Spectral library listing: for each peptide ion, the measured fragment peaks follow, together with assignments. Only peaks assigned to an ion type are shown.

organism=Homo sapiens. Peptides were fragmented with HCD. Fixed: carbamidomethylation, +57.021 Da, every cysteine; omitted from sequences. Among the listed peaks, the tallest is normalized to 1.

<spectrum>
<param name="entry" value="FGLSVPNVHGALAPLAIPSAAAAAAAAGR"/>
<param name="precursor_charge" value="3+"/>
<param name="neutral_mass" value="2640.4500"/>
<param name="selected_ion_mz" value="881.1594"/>
<mz>110.072 120.081 157.097 167.081 175.119 183.150 185.092 205.097 211.145 238.118 256.129 282.181 327.167 445.251 469.237 486.270 492.765 516.289 540.280 587.328 623.336 658.365 729.397 800.436 820.479 887.474 966.497 984.523 1097.613 1168.641 1192.653 1263.689 1378.778 1544.867 1657.943</mz>
<RelativeIntensity>0.04 0.15 0.05 0.04 0.07 0.09 0.05 0.04 0.09 0.05 0.04 0.17 0.05 0.04 0.04 0.04 0.09 0.07 0.04 0.10 0.04 0.11 0.10 0.08 0.04 0.10 0.04 1.00 0.07 0.05 0.06 0.17 0.04 0.07 0.06</RelativeIntensity>
<label>"imm. H" "imm. F" "int. PS-CO" "int. PS-H2O" "y(1)" "int. PL-CO" "int. PS" "b(2)" "int. PL" "int. PSA-H2O" "int. PSA" "int. LAP" "int. PSAA" "y(5)" "int. PSAAAA" "b(5)-H2O" "y(12)²⁺" "y(6)" "b(11)²⁺" "y(7)" "b(13)-H2O²⁺" "y(8)" "y(9)" "y(10)" "b(17)-H2O²⁺" "y(11)" "y(12)-H2O" "y(12)" "y(13)" "y(14)" "b(12)" "b(13)" "y(16)" "b(16)" "b(17)"</label>
</spectrum>
ID confidence: near certain, 99%

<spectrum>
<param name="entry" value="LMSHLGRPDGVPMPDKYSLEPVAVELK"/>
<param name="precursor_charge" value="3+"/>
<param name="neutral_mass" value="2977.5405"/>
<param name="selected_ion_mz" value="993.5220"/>
<mz>129.102 130.086 147.113 260.197 268.163 341.180 371.230 389.239 488.311 559.341 582.311 755.467 795.427 997.595 1007.502 1084.623 1135.596 1163.597 1247.681 1363.701 1391.689</mz>
<RelativeIntensity>1.00 0.20 0.37 0.62 0.16 0.25 0.20 0.26 0.20 0.17 0.14 0.72 0.20 0.15 0.32 0.42 0.21 0.92 0.43 0.15 0.34</RelativeIntensity>
<label>"y(1)-H2O" "y(1)-NH3" "y(1)" "y(2)" "int. PVA" "int. PDK" "y(3)-H2O" "y(3)" "y(4)" "y(5)" "b(5)" "y(7)" "b(7)" "y(9)" "b(9)" "y(10)" "a(11)" "b(11)" "y(11)" "a(13)" "b(13)"</label>
</spectrum>
ID confidence: near certain, 99%